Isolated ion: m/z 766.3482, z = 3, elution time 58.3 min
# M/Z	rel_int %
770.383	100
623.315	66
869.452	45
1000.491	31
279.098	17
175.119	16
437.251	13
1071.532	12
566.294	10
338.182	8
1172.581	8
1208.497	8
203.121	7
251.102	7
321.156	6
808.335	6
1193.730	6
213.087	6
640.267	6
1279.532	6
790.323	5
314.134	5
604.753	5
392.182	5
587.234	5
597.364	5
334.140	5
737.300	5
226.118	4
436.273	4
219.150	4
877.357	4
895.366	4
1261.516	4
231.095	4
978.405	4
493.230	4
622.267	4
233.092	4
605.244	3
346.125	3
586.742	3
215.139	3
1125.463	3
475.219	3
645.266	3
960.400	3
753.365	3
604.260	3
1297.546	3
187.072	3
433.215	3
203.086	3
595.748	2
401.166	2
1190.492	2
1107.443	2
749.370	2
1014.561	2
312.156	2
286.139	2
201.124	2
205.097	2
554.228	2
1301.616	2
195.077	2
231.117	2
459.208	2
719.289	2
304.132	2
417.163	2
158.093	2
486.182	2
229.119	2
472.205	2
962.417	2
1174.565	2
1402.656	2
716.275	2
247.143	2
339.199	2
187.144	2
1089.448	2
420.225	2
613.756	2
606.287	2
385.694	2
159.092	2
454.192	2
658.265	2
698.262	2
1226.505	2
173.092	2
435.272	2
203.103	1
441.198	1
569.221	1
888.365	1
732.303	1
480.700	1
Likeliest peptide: YDLTEDASTETAMVFGEVYR, near certain, 99%
Modifications: none
Calculated monoisotopic mass: 2296.0205 Da
Error: +1.0 ppm
Bonds covered: 18 of 19
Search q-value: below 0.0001
Source protein: Tellurium resistance protein terE (terE, Q0RDE6)
Location: 143-162
Species: Frankia alni
Observed mass: 2296.023 Da
Order taken from the database: Y1-D2
Assigned peaks:
- 770.383: y6
- 623.315: y5
- 869.452: y7
- 1000.491: y8
- 279.098: b2
- 175.119: y1
- 437.251: y3
- 1071.532: y9
- 566.294: y4
- 338.182: y2
- 1172.581: y10
- 1208.497: b11-H2O
- 203.121: internal MV-CO
- 251.102: a2
- 321.156: y2-NH3
- 808.335: b7
- 1279.532: b12-H2O
- 790.323: b7-H2O
- 392.182: b3
- 334.140: internal FGE
- 737.300: b6
- 219.150: internal VF-CO
- 877.357: b8-H2O
- 895.366: b8
- 978.405: b9-H2O
- 493.230: b4
- 622.267: b5
- 346.125: internal TED
- 215.139: internal LT
- 1125.463: b10
- 475.219: b4-H2O
- 604.260: b5-H2O
- 1297.546: b12
- 187.072: internal DA
- 203.086: internal AM
- 1107.443: b10-H2O
- 286.139: internal GEV
- 201.124: internal DL-CO
- 205.097: internal FG
- 1301.616: y11
- 231.117: internal MV
- 459.208: internal DLTE
- 719.289: b6-H2O
- 304.132: internal TAM
- 417.163: internal TEDA
- 158.093: y1-NH3
- 229.119: internal DL
- 1402.656: y12
- 247.143: internal VF
- 187.144: internal LT-CO
- 420.225: y3-NH3
- 606.287: y5-NH3
- 385.694: y6²⁺
- 1226.505: b11
- 173.092: internal TA

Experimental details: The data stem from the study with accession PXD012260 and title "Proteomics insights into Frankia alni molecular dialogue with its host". Species of origin: Frankia alni ACN14a. The digest was prepared with trypsin. Instrument for these spectra: Q Exactive.